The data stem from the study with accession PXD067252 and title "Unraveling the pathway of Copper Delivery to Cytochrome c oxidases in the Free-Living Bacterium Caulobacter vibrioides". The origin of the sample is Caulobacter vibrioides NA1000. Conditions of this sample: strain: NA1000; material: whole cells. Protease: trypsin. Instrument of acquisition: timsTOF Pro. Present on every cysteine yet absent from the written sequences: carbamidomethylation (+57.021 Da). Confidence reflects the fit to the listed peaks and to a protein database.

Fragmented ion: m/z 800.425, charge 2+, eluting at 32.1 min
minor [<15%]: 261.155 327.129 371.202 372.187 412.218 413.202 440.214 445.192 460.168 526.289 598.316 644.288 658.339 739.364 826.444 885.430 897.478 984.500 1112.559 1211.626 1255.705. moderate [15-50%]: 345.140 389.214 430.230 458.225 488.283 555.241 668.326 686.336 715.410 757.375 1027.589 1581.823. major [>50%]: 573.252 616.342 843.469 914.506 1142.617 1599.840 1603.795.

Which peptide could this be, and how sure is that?
AGTDIDIAQVQVQNK
P(correct): 0.99
Alternatives: -

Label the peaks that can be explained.
ion	m/z
y2	261.155
b4-H2O	327.129
b4	345.140
y3-H2O	371.202
y3-NH3	372.187
y3	389.214
a5	430.230
b5-H2O	440.214
internal TDID	445.192
b5	458.225
y4	488.283
b6-H2O	555.241
b6	573.252
y5	616.342
a7	658.339
b7-H2O	668.326
b7	686.336
y6	715.410
b8-H2O	739.364
b8	757.375
y7-NH3	826.444
y7	843.469
b9	885.430
y8-NH3	897.478
y8	914.506
b10	984.500
y9	1027.589
b11	1112.559
y10	1142.617
b12	1211.626
y11	1255.705
precursor	1599.840

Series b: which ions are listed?
b4, b5, b6, b7, b8, b9, b10, b11 and b12.

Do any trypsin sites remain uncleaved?
No missed sites.

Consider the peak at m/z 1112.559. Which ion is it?
The peak at m/z 1112.559 is b11: the first 11 residues (AGTDIDIAQVQ), charge 1+.